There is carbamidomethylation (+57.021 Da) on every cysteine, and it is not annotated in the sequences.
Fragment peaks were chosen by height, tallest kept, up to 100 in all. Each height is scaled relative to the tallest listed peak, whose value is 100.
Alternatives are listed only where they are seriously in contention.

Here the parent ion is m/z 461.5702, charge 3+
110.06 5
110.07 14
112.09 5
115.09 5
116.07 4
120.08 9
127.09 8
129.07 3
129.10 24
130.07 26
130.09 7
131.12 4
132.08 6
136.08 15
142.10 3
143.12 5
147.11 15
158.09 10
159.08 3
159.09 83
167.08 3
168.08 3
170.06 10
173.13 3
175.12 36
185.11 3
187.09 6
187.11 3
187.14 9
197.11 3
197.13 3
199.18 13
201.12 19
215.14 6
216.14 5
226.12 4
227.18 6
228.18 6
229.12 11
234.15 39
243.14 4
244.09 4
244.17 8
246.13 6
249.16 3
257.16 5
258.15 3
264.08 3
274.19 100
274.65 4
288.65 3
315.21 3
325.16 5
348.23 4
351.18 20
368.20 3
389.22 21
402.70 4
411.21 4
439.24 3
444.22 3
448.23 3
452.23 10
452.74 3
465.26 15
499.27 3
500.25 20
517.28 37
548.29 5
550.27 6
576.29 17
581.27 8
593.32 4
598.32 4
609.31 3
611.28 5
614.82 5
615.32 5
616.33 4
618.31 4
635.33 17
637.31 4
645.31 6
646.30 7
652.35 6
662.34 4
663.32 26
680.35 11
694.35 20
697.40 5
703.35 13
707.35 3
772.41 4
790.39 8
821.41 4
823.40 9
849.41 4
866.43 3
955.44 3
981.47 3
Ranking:
1. (+26.02)-QGRPQSWQDVR: likely, 80%
Neutral mass: 1381.689 Da
Fragment matches:
imm R-17	112.09
a1	127.09
y1-17	158.09
imm W	159.09
y1	175.12
internal QD	244.09
y2-17	257.16
y2	274.19
b5-17^2	288.65
b3-17	351.18
b3	368.20
y3	389.22
internal GRPQ	439.24
b4-17	448.23
b4	465.26
y4-18	499.27
y4-17	500.25
y4	517.28
b5-17	576.29
b5	593.32
y10^2	614.82
y10^2 M+1	615.32
a6	652.35
b6-18	662.34
b6-17	663.32
b6	680.35
y5	703.35
y6	790.39
b7-17	849.41
b7	866.43

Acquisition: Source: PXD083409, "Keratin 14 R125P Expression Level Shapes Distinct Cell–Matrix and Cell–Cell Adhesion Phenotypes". The sample was sourced from Homo sapiens. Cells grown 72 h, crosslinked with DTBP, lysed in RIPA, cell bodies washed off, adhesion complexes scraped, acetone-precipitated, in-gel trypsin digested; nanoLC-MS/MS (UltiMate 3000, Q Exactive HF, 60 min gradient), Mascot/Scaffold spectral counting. Experimental condition: material: integrin adhesion complexes from keratinocytes; time: 72 h culture; extract: DTBP-crosslinked integrin adhesion complex isolation, in-gel trypsin digestion. The protease here was trypsin. For these measurements the instrument was Q Exactive HF.